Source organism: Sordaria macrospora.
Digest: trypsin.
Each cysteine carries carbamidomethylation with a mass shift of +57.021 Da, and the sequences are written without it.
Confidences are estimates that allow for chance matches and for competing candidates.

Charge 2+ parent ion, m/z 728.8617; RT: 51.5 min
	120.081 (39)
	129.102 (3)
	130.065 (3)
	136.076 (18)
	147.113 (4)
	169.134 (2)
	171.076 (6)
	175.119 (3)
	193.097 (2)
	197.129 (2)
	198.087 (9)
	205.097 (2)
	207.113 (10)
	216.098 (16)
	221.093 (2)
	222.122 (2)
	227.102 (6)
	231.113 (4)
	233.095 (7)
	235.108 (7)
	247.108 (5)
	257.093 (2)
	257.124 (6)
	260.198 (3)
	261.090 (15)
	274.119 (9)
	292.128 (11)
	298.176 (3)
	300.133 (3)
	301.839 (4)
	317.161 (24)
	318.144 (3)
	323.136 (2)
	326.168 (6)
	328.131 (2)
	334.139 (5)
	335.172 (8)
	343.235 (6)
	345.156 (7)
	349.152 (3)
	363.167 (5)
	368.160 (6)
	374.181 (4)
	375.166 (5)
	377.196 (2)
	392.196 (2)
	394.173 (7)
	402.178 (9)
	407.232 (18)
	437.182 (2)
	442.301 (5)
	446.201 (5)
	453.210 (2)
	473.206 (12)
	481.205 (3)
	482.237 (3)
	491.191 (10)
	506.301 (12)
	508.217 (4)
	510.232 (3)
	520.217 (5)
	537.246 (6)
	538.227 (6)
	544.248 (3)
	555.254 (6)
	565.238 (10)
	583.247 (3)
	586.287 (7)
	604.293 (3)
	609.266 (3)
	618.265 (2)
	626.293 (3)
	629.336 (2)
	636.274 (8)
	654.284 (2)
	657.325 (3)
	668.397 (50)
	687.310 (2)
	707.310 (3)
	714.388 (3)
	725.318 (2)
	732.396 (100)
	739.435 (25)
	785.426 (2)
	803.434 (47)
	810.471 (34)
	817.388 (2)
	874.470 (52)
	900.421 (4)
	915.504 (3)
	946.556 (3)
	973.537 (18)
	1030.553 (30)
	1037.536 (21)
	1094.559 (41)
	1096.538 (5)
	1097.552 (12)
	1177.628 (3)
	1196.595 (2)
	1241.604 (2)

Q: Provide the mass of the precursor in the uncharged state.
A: Evaluating 2 × (m/z − 1.00728) gives 1455.709 Da.

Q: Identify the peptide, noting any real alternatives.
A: AGSFGYAAPEVM[+15.9949]LK (near certain)

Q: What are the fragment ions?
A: 120.081 is imm. F, 129.102 is y(1)-18, 136.076 is imm. Y, 147.113 is y(1), 193.097 is int. GY-28, 198.087 is b(3)-18, 205.097 is int. FG, 207.113 is int. SF-28, 216.098 is b(3), 221.093 is int. GY, 227.102 is int. PE, 235.108 is int. SF, 260.198 is y(2), 274.119 is int. GSF-18, 292.128 is int. GSF, 326.168 is int. PEV, 335.172 is a(4), 343.235 is y(3)-64, 345.156 is b(4)-18, 349.152 is int. GSFG, 363.167 is b(4), 368.160 is int. FGY, 402.178 is b(5)-18, 407.232 is y(3), 442.301 is y(4)-64, 473.206 is int. PEVM[+15.9949], 506.301 is y(4), 555.254 is a(6), 565.238 is b(6)-18, 583.247 is b(6), 586.287 is int. PEVM[+15.9949]L, 626.293 is a(7), 636.274 is b(7)-18, 654.284 is b(7), 668.397 is y(6)-64, 707.310 is b(8)-18, 714.388 is y(6)-18, 725.318 is b(8), 732.396 is y(6), 739.435 is y(7)-64, 785.426 is y(7)-18, 803.434 is y(7), 810.471 is y(8)-64, 874.470 is y(8), 973.537 is y(9)-64, 1030.553 is y(10)-64, 1037.536 is y(9), 1094.559 is y(10), 1177.628 is y(11)-64

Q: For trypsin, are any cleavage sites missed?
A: No missed sites.

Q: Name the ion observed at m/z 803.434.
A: mz=803.434; ion=y(7); description=the last 7 residues (APEVMLK), charge 1+

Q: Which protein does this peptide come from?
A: calcium/calmodulin-dependent protein kinase (SMACR_04619, A0A8S9A796), residues 181 to 194.